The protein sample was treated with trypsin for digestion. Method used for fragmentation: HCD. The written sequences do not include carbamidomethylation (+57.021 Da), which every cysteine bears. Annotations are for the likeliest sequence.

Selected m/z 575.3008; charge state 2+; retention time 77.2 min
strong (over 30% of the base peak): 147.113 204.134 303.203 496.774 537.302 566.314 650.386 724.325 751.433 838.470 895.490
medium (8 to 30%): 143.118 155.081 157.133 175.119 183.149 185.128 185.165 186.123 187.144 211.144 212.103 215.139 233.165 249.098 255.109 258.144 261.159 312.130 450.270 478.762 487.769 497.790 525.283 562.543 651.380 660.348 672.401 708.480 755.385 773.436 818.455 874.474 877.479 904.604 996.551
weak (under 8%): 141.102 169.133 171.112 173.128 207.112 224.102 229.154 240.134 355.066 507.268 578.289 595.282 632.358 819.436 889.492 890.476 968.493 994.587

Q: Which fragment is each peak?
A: 147.113 -> y1 +K, 204.134 -> y2 +G, 303.203 -> y3 +V, 450.270 -> y4 +F, 537.302 -> y5 +S, 650.386 -> y6 +L, 751.433 -> y7 +T, 838.470 -> y8 +S, 895.490 -> y9 +G, 496.774 -> y10^2+ +P, 525.283 -> y11^2+ +G, 255.109 -> b3 +(+43.01)-GGP, 312.130 -> b4 +G, 186.123 -> y2-H2O, 877.479 -> y9-H2O, 487.769 -> y10-H2O^2+, 595.282 -> b7-H2O, 155.081 -> int(GP), 187.144 -> int(TL-CO), 212.103 -> int(GPG), 215.139 -> int(TL)

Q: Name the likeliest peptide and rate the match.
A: (+43.01)-GGPGSTLSFVGK
How sure: 0.99
Not ruled out: none close